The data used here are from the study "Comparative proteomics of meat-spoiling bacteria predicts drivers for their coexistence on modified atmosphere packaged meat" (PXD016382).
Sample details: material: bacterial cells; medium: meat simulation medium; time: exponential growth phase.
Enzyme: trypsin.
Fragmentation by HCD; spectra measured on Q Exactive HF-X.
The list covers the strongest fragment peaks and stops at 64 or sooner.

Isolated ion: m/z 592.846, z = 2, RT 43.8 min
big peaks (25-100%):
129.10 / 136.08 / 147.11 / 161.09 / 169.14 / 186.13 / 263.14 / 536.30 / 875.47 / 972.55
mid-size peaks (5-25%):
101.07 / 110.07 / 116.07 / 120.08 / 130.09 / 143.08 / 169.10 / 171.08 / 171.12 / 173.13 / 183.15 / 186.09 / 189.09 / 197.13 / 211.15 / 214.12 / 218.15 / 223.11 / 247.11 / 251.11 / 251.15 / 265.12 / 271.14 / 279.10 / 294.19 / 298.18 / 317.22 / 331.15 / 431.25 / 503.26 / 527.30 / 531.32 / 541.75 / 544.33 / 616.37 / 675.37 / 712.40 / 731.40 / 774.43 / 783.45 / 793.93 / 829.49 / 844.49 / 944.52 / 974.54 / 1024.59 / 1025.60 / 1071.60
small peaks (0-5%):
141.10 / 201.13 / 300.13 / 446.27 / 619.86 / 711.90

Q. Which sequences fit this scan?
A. IPVTTELHFK
Confidence in the match: near certain, 99%

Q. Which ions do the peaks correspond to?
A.
147.11,y1
294.19,y2
431.25,y3
544.33,y4
774.43,y6
875.47,y7
974.54,y8
1071.60,y9
536.30,y9++
211.15,b2
129.10,y1-H2O
130.09,y1-NH3
183.15,a2
298.18,internal PVT
110.07,immonium H
120.08,immonium F

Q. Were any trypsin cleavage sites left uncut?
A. None present.

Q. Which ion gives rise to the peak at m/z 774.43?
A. The peak at m/z 774.43 is assigned to y6, which represents the last 6 residues (TELHFK), charge 1+.